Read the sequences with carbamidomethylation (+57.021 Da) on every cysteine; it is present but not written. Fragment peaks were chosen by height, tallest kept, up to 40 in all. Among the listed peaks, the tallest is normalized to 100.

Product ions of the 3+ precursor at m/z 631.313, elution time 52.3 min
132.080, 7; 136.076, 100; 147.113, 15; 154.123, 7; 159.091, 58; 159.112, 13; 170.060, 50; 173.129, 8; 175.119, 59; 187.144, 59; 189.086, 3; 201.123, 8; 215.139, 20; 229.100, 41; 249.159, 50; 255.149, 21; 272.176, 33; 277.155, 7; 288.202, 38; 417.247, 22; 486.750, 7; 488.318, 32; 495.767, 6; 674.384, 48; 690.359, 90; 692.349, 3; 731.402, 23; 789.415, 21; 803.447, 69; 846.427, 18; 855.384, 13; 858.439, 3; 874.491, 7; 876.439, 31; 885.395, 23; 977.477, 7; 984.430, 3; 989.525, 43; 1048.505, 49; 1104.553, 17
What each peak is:
- 175.12: y1
- 189.09: a2
- 288.20: y2
- 486.75: y9-NH3^2
- 488.32: y4
- 674.38: y6
- 789.42: y7
- 858.44: y8-H2O
- 876.44: y8
- 885.40: b8-H2O
- 989.53: y9
- 1104.55: y10
Putative peptide: ESLDSQKDLSDGESILR (secure)
Modified residues: none
Formula: C77H130N22O33
Theoretical neutral mass: 1890.9171 Da
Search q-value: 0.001
Precursor neutral mass: 1890.917 Da
Order taken from the database: E1-K7, G12-E13, S14-I15

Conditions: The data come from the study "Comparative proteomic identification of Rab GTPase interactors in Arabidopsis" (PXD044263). The sample comes from Arabidopsis thaliana. The sample: strain: Col-0; material: roots; treatment: naphthyl acetic acid; dose: 5 µM; time: 3 days after treatment (17 days growth); medium: 0.3x Murashige and Skoog, 1% sucrose, liquid; extract: anti-GFP co-immunoprecipitation of crosslinked microsomes. Proteins were proteolysed with trypsin. Run on Q Exactive.